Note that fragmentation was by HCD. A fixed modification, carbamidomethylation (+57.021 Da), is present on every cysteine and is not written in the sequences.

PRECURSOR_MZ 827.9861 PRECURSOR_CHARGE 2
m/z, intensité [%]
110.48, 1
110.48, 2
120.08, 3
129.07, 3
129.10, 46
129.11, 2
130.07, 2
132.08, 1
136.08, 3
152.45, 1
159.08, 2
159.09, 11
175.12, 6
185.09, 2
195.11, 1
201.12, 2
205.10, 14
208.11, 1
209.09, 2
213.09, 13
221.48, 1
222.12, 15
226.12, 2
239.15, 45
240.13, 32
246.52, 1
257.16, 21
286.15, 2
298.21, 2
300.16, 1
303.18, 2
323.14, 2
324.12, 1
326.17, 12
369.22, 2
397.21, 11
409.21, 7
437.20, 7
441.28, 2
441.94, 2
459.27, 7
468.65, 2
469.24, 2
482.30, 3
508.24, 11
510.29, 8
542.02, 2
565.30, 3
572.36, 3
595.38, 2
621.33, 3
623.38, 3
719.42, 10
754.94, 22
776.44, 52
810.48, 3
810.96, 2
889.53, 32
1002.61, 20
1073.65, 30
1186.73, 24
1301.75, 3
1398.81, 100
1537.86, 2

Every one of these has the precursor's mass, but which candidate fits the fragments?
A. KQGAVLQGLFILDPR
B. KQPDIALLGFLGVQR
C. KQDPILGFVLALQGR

Answer: B
In terms of matched b and y ions, the counts are 3 for A, 14 for B and 6 for C.

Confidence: very high
Peak annotations: 120.08 imm(F); 175.12 y1; 185.09 int PD-CO; 205.10 int GF; 213.09 int PD; 226.12 int QP; 239.15 b2-H2O; 240.13 b2-NH3; 257.16 b2; 286.15 y2-NH3; 298.21 int IAL; 300.16 int DIA; 303.18 y2; 326.17 int PDI; 397.21 int PDIA; 459.27 y4; 469.24 b4; 510.29 int PDIAL; 565.30 b5-NH3; 572.36 y5; 623.38 int PDIALL; 719.42 y6; 754.94 y14-H2O++; 776.44 y7; 889.53 y8; 1002.61 y9; 1073.65 y10; 1186.73 y11; 1301.75 y12; 1398.81 y13